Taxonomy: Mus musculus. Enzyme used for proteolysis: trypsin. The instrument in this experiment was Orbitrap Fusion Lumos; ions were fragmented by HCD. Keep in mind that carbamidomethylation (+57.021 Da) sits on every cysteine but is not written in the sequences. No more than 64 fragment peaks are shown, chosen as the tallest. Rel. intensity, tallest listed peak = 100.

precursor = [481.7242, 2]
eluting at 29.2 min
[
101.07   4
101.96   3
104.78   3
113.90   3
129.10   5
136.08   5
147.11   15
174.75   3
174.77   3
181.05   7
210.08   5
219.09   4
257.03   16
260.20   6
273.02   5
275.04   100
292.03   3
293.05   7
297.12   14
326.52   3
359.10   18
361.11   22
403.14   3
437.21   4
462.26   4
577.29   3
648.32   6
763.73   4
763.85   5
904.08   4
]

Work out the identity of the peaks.
ion	m/z
imm Q	101.07
y1-H2O+	129.10
y1+	147.11
y2+	260.20
b3-H2O+	297.12
y4+	462.26
y5+	577.29
y6+	648.32

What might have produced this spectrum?
EGQADSDLK
Certainty: 99%
Runners-up: none found

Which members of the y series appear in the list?
y1, y2, y4, y5 and y6.

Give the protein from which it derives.
Probable ATP-dependent RNA helicase DDX27 (Ddx27, Q921N6), residues 113 to 121.

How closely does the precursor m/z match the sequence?
Error -1.5 ppm vs. calculated m/z 481.7249.

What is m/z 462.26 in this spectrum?
The peak at m/z 462.26 is assigned to y4+, which represents the last 4 residues (SDLK), charge 1+.